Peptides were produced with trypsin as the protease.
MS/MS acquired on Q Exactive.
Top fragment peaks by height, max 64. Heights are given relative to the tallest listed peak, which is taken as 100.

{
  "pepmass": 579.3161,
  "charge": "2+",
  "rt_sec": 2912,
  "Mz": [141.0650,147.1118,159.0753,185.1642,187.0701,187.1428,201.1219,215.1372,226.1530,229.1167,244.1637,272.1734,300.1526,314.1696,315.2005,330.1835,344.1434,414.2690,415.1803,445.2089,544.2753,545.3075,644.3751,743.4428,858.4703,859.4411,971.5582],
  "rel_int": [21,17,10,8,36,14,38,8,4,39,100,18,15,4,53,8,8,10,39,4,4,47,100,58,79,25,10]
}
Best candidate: ADIDVVMVAPK - moderate, 65%; alternatively ADLDVVMVAPK - very low, 35%
Leucine and isoleucine cannot be told apart here.
Neutral mass: 1156.618 Da
Fragment annotation under the best match:
644.3751  y6+
244.1637  y2+
858.4703  y8+
743.4428  y7+
315.2005  y3+
545.3075  y5+
415.1803  b4+
229.1167  DI internal
201.1219  DI-CO internal
187.0701  b2+
147.1118  y1+
300.1526  b3+
414.2690  y4+
971.5582  y9+
159.0753  a2+
330.1835  VVM internal
344.1434  DID internal
226.1530  y2-H2O+
314.1696  DVV internal
445.2089  DVVM internal